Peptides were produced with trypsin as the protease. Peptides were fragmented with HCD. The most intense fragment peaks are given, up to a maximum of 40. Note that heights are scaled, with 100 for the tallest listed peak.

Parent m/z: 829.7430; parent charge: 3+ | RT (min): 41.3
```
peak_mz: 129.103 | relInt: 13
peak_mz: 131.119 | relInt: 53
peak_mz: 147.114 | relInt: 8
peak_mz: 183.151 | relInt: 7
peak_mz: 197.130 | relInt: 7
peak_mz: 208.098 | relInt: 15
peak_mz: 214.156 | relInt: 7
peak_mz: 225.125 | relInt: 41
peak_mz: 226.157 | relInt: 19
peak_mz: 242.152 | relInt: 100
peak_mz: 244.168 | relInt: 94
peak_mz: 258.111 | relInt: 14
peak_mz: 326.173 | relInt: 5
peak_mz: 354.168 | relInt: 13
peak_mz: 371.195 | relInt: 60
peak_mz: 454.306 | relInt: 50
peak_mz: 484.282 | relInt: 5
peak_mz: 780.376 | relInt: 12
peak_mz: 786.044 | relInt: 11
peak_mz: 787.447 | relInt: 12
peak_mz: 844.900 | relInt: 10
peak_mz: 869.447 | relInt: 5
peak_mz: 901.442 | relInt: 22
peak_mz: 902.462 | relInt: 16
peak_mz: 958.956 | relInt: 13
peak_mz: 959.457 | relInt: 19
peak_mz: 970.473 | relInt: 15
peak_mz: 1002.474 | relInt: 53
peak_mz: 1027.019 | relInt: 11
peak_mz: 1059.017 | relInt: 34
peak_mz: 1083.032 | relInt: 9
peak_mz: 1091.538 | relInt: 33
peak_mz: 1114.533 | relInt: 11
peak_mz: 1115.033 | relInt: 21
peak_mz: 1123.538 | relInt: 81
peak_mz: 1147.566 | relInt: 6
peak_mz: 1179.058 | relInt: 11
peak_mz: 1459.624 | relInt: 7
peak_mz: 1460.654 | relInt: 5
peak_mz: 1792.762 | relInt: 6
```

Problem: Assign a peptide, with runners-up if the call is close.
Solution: LQELSDLEERENEDSM(+15.99)VPLPK, firm

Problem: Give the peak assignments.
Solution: 147.114 (y1+) | 244.168 (y2+) | 454.306 (y4+) | 787.447 (y7+) | 780.376 (y13++) | 844.900 (y14++) | 901.442 (y15++) | 958.956 (y16++) | 1002.474 (y17++) | 1059.017 (y18++) | 1123.538 (y19++) | 242.152 (b2+) | 371.195 (b3+) | 484.282 (b4+) | 129.103 (y1-H2O+) | 226.157 (y2-H2O+) | 869.447 (y15-CH4SO++) | 970.473 (y17-CH4SO++) | 1027.019 (y18-CH4SO++) | 1091.538 (y19-CH4SO++) | 1114.533 (y19-H2O++) | 1115.033 (y19-NH3++) | 1179.058 (y20-NH3++) | 225.125 (b2-NH3+) | 354.168 (b3-NH3+) | 214.156 (a2+) | 197.130 (internal-VP) | 258.111 (internal-QE) | 959.457 (y16++ isotope)

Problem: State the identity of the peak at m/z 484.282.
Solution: You are looking at b4+ at m/z 484.282, which corresponds to the first 4 residues (LQEL), charge 1+.